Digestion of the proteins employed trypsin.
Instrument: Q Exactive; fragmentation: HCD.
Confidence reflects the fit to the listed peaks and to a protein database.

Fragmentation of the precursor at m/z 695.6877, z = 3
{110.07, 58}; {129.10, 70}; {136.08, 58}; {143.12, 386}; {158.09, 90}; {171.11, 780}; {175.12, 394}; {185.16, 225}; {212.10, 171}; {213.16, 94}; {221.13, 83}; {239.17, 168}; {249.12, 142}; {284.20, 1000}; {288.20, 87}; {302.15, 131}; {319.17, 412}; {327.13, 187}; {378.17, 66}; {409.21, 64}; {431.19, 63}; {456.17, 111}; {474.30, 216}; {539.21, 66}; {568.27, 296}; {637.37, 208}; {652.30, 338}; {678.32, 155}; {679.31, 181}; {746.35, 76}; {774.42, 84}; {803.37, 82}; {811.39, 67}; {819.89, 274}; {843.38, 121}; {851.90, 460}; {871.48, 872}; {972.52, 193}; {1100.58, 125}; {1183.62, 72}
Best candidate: AVIVPNDEM[+15.9949]QTPHYSVLR (prob. 99%)
Mods: oxidation on M9
Share of listed intensity explained: 74%
Measured neutral mass: 2084.041 Da
Peak annotations:
y1 175.12
y2 288.20
y4 474.30
y5 637.37
y6 774.42
y7 871.48
y8 972.52
y9 1100.58
y12^2+ 746.35
y13^2+ 803.37
y14^2+ 851.90
b2 171.11
b3 284.20
y1-NH3 158.09
y10-CH4SO 1183.62
y14-CH4SO^2+ 819.89
y14-NH3^2+ 843.38
a2 143.12
internal-VI-CO 185.16
internal-PN 212.10
internal-VI 213.16
internal-PND 327.13
internal-PNDE 456.17
immonium H 110.07
immonium Y 136.08